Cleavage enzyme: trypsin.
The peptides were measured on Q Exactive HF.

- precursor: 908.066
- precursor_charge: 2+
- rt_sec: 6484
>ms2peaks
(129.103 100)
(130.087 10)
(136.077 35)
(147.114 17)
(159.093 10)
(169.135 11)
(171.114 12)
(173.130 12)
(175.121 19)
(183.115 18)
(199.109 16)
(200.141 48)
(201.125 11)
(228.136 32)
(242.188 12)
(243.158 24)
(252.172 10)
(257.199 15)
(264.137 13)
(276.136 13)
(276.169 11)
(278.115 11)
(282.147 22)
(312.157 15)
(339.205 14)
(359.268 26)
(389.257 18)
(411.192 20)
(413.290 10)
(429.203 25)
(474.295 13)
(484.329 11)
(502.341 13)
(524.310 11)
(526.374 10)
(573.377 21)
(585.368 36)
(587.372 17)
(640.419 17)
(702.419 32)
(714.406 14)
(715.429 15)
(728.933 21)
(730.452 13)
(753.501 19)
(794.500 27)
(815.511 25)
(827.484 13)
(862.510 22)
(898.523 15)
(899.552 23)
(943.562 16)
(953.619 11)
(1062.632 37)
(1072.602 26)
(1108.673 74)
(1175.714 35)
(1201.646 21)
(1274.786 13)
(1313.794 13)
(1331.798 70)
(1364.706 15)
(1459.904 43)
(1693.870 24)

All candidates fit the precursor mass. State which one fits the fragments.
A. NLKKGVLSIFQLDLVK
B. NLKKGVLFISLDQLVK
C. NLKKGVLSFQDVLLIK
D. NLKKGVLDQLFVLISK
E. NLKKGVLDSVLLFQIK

Selected: A, NLKKGVLSIFQLDLVK.

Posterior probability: 0.99
Identified fragments:
mz,ion
147.11,y1 +K
359.27,y3 +LV
474.30,y4 +D
587.37,y5 +L
715.43,y6 +Q
862.51,y7 +F
1062.63,y9 +SI
1175.71,y10 +L
1274.79,y11 +V
1331.80,y12 +G
1459.90,y13 +K
730.45,y13++
794.50,y14++ +K
228.14,b2 +NL
484.33,b4 +KK
640.42,b6 +GV
753.50,b7 +L
953.62,b9 +SI
728.93,b13++
129.10,y1-H2O
130.09,y1-NH3
1313.79,y12-H2O
339.21,b3-NH3
200.14,a2
899.55,precursor-NH3++
173.13,internal LS-CO
183.12,internal LS-H2O
201.13,internal LS
242.19,internal LK
257.20,internal KK
276.14,internal FQ
413.29,internal KKGV